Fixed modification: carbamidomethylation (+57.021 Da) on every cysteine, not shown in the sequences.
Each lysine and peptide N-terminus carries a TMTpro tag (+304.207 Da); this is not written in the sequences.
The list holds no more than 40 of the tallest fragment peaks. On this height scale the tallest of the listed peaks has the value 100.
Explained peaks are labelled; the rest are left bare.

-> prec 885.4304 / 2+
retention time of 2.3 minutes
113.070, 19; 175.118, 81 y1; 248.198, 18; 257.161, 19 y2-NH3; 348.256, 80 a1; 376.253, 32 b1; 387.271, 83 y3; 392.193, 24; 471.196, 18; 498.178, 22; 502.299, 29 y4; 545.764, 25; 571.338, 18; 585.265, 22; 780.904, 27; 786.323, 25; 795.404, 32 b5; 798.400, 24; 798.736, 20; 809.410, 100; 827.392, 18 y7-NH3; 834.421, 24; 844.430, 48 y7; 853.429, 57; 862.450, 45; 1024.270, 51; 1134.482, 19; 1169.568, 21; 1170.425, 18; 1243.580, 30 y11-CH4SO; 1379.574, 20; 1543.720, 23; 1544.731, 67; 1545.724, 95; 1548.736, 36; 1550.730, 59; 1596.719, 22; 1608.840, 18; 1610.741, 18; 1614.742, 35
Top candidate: ASNAM(+15.99)MNNNDLVR, confident, 98%
PTMs: oxidation on M5 | Elemental formula: C64[13C]7H121N21[15N]2O25S2 | Matched intensity: 31% | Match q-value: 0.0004 | Organism: Homo sapiens | Order not fixed by the main ion series: S2-M5, L11-V12

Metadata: Sample species: Homo sapiens. Experimental condition: run type: fraction series; material: spinal cord tissue; extract: high-pH reversed-phase peptide fraction; fraction: 56. The proteins underwent trypsin digestion. Fragmentation by HCD; spectra measured on Orbitrap Astral.